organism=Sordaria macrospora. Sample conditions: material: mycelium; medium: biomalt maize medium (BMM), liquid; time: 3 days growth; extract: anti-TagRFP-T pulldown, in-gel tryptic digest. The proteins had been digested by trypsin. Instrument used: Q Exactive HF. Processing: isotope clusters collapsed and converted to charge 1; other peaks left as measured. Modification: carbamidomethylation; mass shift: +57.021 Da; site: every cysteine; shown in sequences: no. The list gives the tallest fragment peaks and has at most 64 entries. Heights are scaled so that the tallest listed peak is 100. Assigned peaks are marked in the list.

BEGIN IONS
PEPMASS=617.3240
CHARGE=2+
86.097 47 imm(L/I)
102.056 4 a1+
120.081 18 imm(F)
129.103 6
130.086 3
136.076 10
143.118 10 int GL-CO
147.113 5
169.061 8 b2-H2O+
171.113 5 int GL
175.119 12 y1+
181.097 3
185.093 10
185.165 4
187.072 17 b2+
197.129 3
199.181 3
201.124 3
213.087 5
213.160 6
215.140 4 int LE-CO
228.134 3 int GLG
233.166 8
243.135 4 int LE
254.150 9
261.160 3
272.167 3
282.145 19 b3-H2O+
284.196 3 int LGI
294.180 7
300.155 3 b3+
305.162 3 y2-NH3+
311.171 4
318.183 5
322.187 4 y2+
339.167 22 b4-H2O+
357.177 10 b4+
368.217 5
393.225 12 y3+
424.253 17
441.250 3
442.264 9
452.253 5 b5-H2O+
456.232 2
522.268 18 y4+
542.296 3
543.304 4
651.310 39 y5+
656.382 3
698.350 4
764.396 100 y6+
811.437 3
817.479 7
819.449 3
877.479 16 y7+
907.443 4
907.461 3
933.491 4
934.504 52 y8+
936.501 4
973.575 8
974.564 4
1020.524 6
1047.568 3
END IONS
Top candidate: EGLGILEEAFR
How sure: good
PTMs: none | Calculated mass: 1232.6401 Da | Protein match: 2,2-dialkylglycine decarboxylase (SMACR_07315, A0A8S8ZDS0) | Species: Sordaria macrospora | Neutral mass: 1232.633 Da